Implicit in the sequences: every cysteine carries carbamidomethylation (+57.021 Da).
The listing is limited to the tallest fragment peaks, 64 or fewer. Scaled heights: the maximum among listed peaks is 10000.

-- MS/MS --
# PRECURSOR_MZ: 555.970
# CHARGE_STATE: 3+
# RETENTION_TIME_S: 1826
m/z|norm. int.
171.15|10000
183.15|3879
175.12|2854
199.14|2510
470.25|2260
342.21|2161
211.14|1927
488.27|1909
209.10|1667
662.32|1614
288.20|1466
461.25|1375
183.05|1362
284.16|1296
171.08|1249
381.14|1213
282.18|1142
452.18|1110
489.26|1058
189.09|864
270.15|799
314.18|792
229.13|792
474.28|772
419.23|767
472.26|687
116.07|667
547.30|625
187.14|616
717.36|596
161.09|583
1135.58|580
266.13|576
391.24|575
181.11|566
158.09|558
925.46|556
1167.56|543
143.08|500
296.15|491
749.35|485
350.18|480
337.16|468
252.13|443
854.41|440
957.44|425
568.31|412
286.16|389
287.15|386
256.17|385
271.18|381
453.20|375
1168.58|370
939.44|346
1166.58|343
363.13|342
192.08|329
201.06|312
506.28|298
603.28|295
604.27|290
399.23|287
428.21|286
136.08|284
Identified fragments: none made
Best candidate: no peptide assigned

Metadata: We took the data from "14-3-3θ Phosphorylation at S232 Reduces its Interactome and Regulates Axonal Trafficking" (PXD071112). Material from Mus musculus was analysed. Sample conditions: material: cerebral cortex; genotype: 14-3-3θ S232A knock-in; sex: male; time: 3 months of age; extract: anti-14-3-3θ immunoprecipitation. Protease used: trypsin. MS/MS on LTQ Orbitrap Velos, fragmentation by HCD.